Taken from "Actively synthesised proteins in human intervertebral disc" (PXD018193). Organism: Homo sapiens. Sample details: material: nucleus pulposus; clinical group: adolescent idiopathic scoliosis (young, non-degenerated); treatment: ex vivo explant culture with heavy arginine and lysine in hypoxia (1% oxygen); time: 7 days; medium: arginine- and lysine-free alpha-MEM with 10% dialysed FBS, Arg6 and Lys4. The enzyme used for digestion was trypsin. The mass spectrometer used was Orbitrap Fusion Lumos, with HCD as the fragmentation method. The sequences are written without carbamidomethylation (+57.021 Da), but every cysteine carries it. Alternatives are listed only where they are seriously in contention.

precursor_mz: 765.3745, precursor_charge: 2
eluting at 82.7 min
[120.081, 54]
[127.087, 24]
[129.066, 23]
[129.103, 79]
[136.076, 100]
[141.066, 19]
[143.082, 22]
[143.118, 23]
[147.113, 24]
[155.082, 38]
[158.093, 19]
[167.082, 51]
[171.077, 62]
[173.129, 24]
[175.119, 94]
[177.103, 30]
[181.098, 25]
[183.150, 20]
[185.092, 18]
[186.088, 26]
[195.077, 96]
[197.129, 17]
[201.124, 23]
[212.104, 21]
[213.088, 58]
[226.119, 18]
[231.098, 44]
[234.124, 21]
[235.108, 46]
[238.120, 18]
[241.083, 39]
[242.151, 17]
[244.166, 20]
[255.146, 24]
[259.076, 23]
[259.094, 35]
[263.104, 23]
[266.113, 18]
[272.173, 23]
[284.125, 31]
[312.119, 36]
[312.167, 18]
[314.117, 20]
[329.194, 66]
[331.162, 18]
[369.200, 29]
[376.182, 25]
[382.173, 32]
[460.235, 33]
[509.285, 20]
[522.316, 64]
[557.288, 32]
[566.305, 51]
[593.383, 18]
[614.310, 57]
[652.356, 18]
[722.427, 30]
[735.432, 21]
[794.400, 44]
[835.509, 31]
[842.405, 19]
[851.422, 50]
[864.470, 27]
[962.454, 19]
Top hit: EEASDYLELDTIK(+4) (prob. 0.50); alternatively something else (prob. 0.50)
Observed mass: 1528.734 Da
Labelled peaks: immonium Y = 136.076 | a2 = 231.098 | b2-H2O = 241.083 | b2 = 259.094 | b3-H2O = 312.119 | y5 = 593.383 | y6 = 722.427 | y7 = 835.509